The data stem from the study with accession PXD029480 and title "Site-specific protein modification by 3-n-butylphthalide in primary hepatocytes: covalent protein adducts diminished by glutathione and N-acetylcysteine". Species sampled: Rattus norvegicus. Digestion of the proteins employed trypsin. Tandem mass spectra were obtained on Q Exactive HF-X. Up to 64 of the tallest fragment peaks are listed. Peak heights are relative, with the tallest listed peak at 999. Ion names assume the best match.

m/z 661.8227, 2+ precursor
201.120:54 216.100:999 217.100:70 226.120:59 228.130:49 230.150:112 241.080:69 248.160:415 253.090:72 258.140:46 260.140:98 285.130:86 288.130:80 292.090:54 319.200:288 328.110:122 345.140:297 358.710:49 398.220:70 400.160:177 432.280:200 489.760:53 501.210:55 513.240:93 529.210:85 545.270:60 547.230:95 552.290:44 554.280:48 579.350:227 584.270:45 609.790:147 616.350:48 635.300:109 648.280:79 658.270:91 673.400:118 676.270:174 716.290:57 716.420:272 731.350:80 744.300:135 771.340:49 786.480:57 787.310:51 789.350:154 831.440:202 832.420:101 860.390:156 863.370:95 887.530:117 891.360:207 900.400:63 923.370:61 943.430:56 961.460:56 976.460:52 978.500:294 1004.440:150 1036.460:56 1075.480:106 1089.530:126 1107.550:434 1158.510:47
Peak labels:
  248.160 y2 +TK
  319.200 y3 +A
  432.280 y4 +L
  579.350 y5 +F
  716.420 y6 +H
  358.710 y6^2
  831.440 y7 +D
  978.500 y8 +F
  489.760 y8^2
  1107.550 y9 +E
  554.280 y9^2
  216.100 b2 +SQ
  345.140 b3 +E
  744.300 b6 +FDH
  891.360 b7 +F
  1004.440 b8 +L
  1075.480 b9 +A
  230.150 y2-H2O
  961.460 y8-NH3
  1089.530 y9-H2O
  545.270 y9-H2O^2
  609.790 y10-NH3^2
  328.110 b3-NH3
  1158.510 b10-H2O
  863.370 a7
  976.460 a8
  398.220 internal HFL
  400.160 internal FDH
  547.230 internal FDHF
Peptide call: SQEFDHFLATK
Confidence in the match: confident
Other possibilities: none found
Mods: none
Chemical formula: C60H87N15O19
Theoretical neutral mass: 1321.6303 Da
Error: +0.4 ppm
Bonds covered: 8 of 10
From protein: 2-oxoadipate dehydrogenase complex component E1 (Dhtkd1, Q4KLP0)
Residues: 173-183
Residues whose order the peaks leave open: S1-Q2, T10-K11